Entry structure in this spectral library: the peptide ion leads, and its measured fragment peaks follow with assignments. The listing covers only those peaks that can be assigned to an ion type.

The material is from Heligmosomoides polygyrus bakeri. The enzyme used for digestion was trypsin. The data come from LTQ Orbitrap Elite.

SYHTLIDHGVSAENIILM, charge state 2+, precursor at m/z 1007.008
(227.173, 4) internal LI
(263.142, 5) y2
(388.161, 4) b3
(402.163, 2) internal SAEN
(489.210, 2) b4
(562.279, 1) b10++
(602.293, 2) b5
(605.797, 2) b11++
(632.310, 2) b12-H2O++
(641.314, 2) b12++
(705.836, 16) b13++
(715.377, 2) b6
(753.852, 9) b14-H2O++
(762.857, 100) b14++
(810.394, 7) b15-H2O++
(819.399, 54) b15++
(830.407, 2) b7
(866.933, 3) b16-H2O++
(875.941, 12) b16++
(932.484, 4) b17++
(967.464, 2) b8
(1123.552, 5) b10
(1210.585, 1) b11
(1281.616, 2) b12
(1410.667, 3) b13
(1524.706, 5) b14
(1637.789, 4) b15
(1750.866, 1) b16
Probability: 0.99

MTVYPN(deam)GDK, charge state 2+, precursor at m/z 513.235
(104.052, 21) immonium M
(129.101, 19) y1-H2O
(136.075, 10) immonium Y
(147.111, 12) y1
(201.123, 8) internal TV
(205.100, 33) a2
(233.097, 30) b2
(314.153, 24) b3-H2O
(319.161, 16) y3
(332.164, 7) b3
(385.136, 8) internal PN(deam)GD
(434.188, 17) y4
(504.233, 5) p-H2O++
(531.241, 100) y5
(676.296, 6) y6-H2O
(694.304, 47) y6
(793.373, 35) y7
(894.420, 28) y8
Probability: 0.99

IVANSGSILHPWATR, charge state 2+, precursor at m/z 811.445
(175.119, 7) y1
(185.164, 40) a2
(213.159, 40) b2
(273.119, 4) internal ANS
(276.167, 6) y2
(284.194, 13) b3
(347.204, 8) y3
(398.237, 6) b4
(485.275, 4) b5
(533.284, 5) y4
(569.313, 6) y10++
(630.336, 100) y5
(660.842, 4) y12-H2O++
(669.850, 24) y12++
(696.359, 10) y13-H2O++
(705.369, 79) y13++
(742.411, 5) b8
(746.393, 4) y14-NH3++
(754.903, 23) y14++
(767.395, 47) y6
(802.934, 30) p-NH3++
(838.471, 3) b9-NH3
(855.495, 5) b9
(880.480, 32) y7
(964.559, 7) a10
(975.534, 3) b10-NH3
(992.555, 30) b10
(1080.595, 11) y9
(1137.616, 25) y10
(1224.649, 21) y11
(1338.693, 16) y12
(1392.704, 4) y13-NH3
(1409.729, 28) y13
Probability: 0.99

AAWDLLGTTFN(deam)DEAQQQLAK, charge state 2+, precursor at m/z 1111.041
(159.091, 23) immonium W
(218.150, 12) y2
(302.114, 27) internal WD
(329.161, 8) b3
(331.234, 11) y3
(373.151, 15) internal AWD
(415.200, 13) internal WDL
(444.188, 56) b4
(459.290, 12) y4
(486.234, 11) internal AWDL
(529.278, 31) a5
(539.264, 9) b5-H2O
(557.273, 56) b5
(587.353, 13) y5
(642.361, 14) a6
(670.357, 26) b6
(727.379, 11) b7
(786.446, 12) y7
(810.416, 7) b8-H2O
(828.428, 6) b8
(911.467, 6) b9-H2O
(915.491, 10) y8
(1030.516, 14) y9
(1102.039, 9) p-H2O++
(1145.543, 24) y10
(1292.612, 34) y11
(1393.660, 42) y12
(1494.710, 26) y13
(1533.715, 16) y14-H2O
(1551.729, 100) y14
(1664.814, 27) y15
Probability: 0.99